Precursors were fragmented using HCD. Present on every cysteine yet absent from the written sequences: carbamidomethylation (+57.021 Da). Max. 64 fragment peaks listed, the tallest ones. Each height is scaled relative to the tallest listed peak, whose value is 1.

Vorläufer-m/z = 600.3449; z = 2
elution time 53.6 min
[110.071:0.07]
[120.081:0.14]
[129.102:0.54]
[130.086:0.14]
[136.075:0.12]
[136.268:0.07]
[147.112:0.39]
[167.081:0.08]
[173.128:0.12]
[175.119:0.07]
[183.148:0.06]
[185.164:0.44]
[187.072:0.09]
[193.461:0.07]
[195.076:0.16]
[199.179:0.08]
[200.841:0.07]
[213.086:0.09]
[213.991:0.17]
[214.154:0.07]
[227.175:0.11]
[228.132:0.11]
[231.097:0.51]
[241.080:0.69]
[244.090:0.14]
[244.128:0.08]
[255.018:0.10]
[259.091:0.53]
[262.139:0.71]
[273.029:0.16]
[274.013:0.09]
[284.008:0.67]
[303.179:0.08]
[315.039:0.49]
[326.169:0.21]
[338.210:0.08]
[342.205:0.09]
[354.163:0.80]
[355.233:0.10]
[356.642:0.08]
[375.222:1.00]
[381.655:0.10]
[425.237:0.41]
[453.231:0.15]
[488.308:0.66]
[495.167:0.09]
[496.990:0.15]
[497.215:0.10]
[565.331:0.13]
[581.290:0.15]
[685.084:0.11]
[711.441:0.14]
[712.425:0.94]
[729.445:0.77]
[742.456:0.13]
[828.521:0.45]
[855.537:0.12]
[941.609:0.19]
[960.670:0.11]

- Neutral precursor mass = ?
  Take the m/z, subtract 1.00728, multiply what remains by 2, and you get 1198.675 Da.

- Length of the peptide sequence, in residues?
  10 amino acid residues.

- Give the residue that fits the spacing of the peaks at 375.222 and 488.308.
  It works out to 113.086, which fits leucine or isoleucine (L/I) (residue mass 113.084).

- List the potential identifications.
  1. EELVQLLLDK [99%]

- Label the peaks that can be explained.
  - 147.112: y1
- 262.139: y2
- 375.222: y3
- 488.308: y4
- 729.445: y6
- 828.521: y7
- 941.609: y8
- 259.091: b2
- 129.102: y1-18
- 130.086: y1-17
- 244.128: y2-18
- 711.441: y6-18
- 712.425: y6-17
- 241.080: b2-18
- 354.163: b3-18
- 453.231: b4-18
- 581.290: b5-18
- 231.097: a2
- 199.179: int LL-28
- 227.175: int LL
- 228.132: int VQ
- 355.233: int QLL

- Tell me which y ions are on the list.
  y1, y2, y3, y4, y6, y7 and y8.